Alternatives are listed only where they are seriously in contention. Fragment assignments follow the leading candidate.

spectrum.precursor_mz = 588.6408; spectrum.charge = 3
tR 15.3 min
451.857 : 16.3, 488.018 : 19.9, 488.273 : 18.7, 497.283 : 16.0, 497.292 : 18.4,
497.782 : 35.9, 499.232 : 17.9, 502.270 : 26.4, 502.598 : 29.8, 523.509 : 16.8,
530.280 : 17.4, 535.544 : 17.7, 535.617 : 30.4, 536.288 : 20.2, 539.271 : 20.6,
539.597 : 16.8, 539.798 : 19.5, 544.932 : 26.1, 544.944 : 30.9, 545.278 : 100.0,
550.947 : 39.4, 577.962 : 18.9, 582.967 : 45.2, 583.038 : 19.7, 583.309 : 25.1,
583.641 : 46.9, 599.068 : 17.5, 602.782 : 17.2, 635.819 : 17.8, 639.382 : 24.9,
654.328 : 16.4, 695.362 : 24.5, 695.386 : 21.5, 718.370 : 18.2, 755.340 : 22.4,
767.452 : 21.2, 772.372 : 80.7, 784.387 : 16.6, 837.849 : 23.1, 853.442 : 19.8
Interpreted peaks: 772.372 -> y6 | 499.232 -> y8 2+ | 639.382 -> b6 | 767.452 -> b7 | 695.362 -> b12 2+ | 755.340 -> y6-NH3 | 718.370 -> y12-NH3 2+ | 488.273 -> b9-NH3 2+ | 582.967 -> precursor-NH3 3+
Best hit: [Gln->pyro-Glu]-QSLAKKQPQPYHNEL
Match confidence: 0.90
Modifications: cyclisation to pyroglutamate on the N-terminus | Chemical formula: C79H122N22O24 | Monoisotopic mass: 1762.9002 Da | Bond coverage: 4 of 14 | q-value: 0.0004 | Protein match: Carboxylesterase 1F (Ces1f, Q91WU0) | Protein positions: 547-561 | Order not fixed by the main ion series: Q1-K6, P8-Q9, P10-H12, N13-L15

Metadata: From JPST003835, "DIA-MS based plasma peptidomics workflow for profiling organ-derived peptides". The sample analysed here came from Mus musculus. Recorded for this sample: material: liver; extract: endogenous peptide extract. Undigested sample; no protease applied. Measured on timsTOF HT.